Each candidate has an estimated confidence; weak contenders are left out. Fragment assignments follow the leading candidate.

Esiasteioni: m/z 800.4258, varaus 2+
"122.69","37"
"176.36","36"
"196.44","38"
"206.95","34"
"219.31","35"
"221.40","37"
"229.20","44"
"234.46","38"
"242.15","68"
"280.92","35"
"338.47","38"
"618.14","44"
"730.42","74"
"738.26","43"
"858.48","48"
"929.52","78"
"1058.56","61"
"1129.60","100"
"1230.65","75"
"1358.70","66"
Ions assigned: 242.15: b2 | 730.42: y6 | 858.48: y7 | 929.52: y8 | 1058.56: y9 | 1129.60: y10 | 1230.65: y11 | 1358.70: y12
What it could be: {"LQQTAEAQSILNQR": "99%"}
Mods: none | Theoretical neutral mass: 1598.8376 Da | Precursor mass error: -0.4 ppm | Explained intensity: 55% | Bonds covered: 7 of 13 | From protein: EPS8 signaling adaptor L1a (eps8l1a, A0A671W900) | Location: 75-88 | Protein's organism: Sparus aurata | Residues whose order the peaks leave open: L1-Q2, S9-R14

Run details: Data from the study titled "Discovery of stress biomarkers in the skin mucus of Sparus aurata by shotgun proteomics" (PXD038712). Sample from Sparus aurata. The sample: material: skin mucus; treatment: hypoxia. Protease for the digest: trypsin. For these measurements the instrument was Q Exactive.